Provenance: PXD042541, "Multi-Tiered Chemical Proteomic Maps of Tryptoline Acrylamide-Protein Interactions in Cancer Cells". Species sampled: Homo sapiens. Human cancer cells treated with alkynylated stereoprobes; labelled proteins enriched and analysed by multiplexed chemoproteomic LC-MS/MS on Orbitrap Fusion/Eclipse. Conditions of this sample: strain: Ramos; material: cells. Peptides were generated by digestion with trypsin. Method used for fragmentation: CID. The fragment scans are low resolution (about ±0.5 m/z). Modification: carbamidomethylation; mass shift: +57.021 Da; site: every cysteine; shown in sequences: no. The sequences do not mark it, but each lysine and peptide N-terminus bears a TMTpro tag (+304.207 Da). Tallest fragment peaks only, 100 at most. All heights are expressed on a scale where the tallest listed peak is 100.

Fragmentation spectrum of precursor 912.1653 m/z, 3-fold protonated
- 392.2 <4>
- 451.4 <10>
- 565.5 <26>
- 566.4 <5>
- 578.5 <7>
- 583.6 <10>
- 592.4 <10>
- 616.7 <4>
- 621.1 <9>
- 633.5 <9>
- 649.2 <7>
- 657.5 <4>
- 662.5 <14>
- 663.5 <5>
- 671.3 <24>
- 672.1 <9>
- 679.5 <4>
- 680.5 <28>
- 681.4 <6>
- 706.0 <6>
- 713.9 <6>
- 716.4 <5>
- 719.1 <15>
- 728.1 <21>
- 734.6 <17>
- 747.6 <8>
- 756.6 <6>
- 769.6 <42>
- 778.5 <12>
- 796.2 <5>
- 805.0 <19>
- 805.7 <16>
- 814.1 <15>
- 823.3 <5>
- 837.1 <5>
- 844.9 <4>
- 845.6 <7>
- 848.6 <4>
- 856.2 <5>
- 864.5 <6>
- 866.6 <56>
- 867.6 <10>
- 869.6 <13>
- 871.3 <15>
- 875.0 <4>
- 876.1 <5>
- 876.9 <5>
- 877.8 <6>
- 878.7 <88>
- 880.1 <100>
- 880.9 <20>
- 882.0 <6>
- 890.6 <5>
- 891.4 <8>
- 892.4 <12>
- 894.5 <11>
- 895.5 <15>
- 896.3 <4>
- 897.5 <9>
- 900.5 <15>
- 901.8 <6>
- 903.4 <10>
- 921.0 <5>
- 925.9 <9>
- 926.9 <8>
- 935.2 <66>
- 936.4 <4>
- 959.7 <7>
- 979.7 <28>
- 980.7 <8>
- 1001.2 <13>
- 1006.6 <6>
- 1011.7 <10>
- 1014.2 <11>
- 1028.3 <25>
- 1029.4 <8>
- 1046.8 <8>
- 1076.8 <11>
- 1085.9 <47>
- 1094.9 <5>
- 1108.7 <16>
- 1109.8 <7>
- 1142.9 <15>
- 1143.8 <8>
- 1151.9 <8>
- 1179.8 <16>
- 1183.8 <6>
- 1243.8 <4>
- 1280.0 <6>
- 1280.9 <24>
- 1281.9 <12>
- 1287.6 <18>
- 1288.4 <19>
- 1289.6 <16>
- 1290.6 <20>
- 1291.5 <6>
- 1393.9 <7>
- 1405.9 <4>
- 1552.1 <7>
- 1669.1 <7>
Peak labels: 451.4 = y1; 565.5 = y2; 566.4 = y2 M+1; 592.4 = b8(2+); 621.1 = b9(2+); 633.5 = b3; 662.5 = y3-H2O or b10-H2O(2+); 671.3 = b10(2+); 680.5 = y3; 681.4 = y3 M+1; 719.1 = b11-H2O(2+); 728.1 = b11(2+); 734.6 = b4; 769.6 = b12-H2O(2+); 778.5 = b12(2+); 805.0 = b13-H2O(2+); 814.1 = b13(2+); 848.6 = y4-H2O; 866.6 = y4; 867.6 = y4 M+1; 869.6 = b14-H2O(2+); 878.7 = b14(2+); 935.2 = b15(2+); 959.7 = b6; 979.7 = y5; 980.7 = y5 M+1; 1001.2 = y15(2+); 1028.3 = b16(2+); 1046.8 = b7; 1076.8 = b17-H2O(2+); 1085.9 = b17(2+); 1108.7 = y6; 1109.8 = y6 M+1; 1142.9 = b18(2+); 1179.8 = y7; 1183.8 = b8; 1280.9 = y8; 1281.9 = y8 M+1; 1393.9 = y9; 1552.1 = y11
Best hit: SIQTPQSHGTLTAELWDNK
Confidence: 0.99
Alternative assignments: none
Elemental formula: C108[13C]14H194N28[15N]4O38
Monoisotopic mass: 2733.4583 Da
Precursor mass error: +5.8 ppm
From protein: Protein PRRC2C (PRRC2C, Q9Y520)
Protein positions: 1977-1995
Protein's organism: Homo sapiens